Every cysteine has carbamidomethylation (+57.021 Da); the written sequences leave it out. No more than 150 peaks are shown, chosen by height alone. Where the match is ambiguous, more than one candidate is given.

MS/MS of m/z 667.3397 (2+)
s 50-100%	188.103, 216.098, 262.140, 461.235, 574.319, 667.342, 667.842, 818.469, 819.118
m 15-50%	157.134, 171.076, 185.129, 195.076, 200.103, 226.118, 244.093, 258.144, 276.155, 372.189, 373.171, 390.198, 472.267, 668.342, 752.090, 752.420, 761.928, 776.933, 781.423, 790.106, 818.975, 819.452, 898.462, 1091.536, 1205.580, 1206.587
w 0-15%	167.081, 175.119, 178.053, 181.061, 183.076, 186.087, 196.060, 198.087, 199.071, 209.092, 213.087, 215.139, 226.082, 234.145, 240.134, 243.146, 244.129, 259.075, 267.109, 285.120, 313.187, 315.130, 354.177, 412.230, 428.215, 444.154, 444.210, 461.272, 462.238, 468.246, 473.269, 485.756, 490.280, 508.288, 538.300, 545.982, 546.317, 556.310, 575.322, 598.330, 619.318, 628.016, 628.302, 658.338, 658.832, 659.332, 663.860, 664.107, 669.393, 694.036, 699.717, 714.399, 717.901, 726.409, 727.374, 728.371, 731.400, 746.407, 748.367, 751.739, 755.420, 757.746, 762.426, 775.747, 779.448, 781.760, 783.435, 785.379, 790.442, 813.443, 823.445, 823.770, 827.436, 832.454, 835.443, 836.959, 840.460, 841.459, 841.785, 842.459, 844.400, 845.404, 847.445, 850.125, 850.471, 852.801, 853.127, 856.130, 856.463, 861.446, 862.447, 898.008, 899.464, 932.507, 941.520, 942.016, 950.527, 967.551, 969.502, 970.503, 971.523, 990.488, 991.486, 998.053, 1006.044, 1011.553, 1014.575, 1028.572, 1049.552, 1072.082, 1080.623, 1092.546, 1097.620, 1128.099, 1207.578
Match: KNTELEEW[Oxidation]LR (uncertain, 40%)
Marked peaks:
175.119	y1
226.118	b2-17
243.146	b2
472.267	y3-18
473.269	y3-18 isotope
490.280	y3
619.318	y4
658.338	parent-18(2+)
658.832	parent-17(2+)
659.332	parent-17(2+) isotope
667.342	parent(2+)
667.842	parent(2+) isotope
668.342	parent(2+) 2nd isotope
748.367	y5
844.400	b7
861.446	y6
862.447	y6 isotope
990.488	y7
1091.536	y8
1092.546	y8 isotope
1205.580	y9
1206.587	y9 isotope

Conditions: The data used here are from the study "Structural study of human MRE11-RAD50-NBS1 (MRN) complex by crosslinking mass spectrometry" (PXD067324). The material is from Homo sapiens. Crosslinking mass spectrometry of purified recombinant human MRE11-RAD50-NBS1 (MRN) complex bound to DNA in the presence of ATM, to support cryo-EM structural models of DNA end sensing. One crosslinked gel sample was injected twice with two stepped collision energy settings. Sample conditions: material: purified recombinant MRN complex with ATM and DNA; strain: Expi293F (expression host); treatment: BS3 crosslinking with 80 bp dsDNA, ATP and ATM; extract: in-gel trypsin digest. For digestion, trypsin was used. Instrument used: Orbitrap Exploris 480. Where isotope peaks gave a fragment's charge, it was converted to its singly charged m/z.